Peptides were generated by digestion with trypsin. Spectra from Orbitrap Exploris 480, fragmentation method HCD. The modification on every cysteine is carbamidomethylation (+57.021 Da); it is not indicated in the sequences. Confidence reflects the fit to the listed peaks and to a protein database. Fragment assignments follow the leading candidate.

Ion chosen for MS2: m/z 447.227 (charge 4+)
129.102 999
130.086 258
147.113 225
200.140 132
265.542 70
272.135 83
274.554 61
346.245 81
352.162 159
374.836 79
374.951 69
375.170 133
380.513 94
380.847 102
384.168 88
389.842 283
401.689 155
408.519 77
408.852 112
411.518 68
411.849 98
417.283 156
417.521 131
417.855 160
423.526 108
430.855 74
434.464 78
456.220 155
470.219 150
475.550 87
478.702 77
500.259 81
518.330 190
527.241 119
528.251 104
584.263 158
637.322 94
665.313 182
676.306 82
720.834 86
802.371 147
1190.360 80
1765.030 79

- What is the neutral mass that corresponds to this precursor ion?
  Result 1784.879 Da; calc: (m/z − 1.00728) × 4.

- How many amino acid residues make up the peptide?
  Number of residues: 15.

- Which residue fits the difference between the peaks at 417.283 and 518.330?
  The gap is 101.047, which matches threonine (T), residue mass 101.048.

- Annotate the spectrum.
  147.113: y1 +K, 346.245: y3 +AK, 417.283: y4 +A, 518.330: y5 +T, 272.135: b2 +RD, 528.251: b4 +QQ, 665.313: b5 +H, 802.371: b6 +H, 401.689: b6++, 470.219: b7++ +H, 527.241: b8++ +N, 584.263: b9++ +N, 389.842: b9+++, 423.526: b10+++ +T, 720.834: b12++ +TA, 129.102: y1-H2O, 130.086: y1-NH3, 676.306: b11-H2O++, 500.259: a4, 637.322: a5, 200.140: int. AK

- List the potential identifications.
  {"RDQQHHHNNTTAAKK": "very strong"}

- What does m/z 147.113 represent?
  The ion y1 accounts for m/z 147.113: the last residue (K), charge 1+.